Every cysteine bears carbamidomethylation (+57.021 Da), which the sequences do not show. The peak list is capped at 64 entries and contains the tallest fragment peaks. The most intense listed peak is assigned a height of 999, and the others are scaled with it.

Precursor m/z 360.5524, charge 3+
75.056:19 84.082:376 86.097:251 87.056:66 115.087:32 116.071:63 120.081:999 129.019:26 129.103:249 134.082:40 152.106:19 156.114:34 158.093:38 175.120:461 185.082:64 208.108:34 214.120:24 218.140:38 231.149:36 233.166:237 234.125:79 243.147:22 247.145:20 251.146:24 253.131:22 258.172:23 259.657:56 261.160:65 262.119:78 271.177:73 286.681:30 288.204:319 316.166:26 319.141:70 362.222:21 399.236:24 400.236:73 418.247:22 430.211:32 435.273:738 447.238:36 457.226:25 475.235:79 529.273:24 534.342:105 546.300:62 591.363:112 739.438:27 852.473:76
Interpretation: VKNFGVFIR
Chance of being right: 0.98
Modifications: none; Elemental formula: C52H82N14O11; Calculated monoisotopic mass: 1078.6287 Da; Cleavages seen: 6 of 8; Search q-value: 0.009; Taxon: Dictyostelium discoideum; Observed mass: 1078.635 Da
Fragment ions: 175.120 [y1], 288.204 [y2], 435.273 [y3], 218.140 [y3^2], 534.342 [y4], 591.363 [y5], 852.473 [y7], 546.300 [b5], 158.093 [y1-NH3], 271.177 [y2-NH3], 418.247 [y3-NH3], 529.273 [b5-NH3], 233.166 [FI-CO internal], 234.125 [NF-CO internal], 243.147 [KN internal], 247.145 [VF internal], 261.160 [FI internal], 262.119 [NF internal], 319.141 [NFG internal], 447.238 [KNFG internal], 84.082 [imm K-NH3], 86.097 [imm L/I], 87.056 [imm N], 120.081 [imm F]

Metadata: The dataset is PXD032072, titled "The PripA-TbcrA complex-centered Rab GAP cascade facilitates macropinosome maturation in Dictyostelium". The specimen is from Dictyostelium discoideum. Enzyme: trypsin. Recorded with HCD fragmentation (instrument: Q Exactive).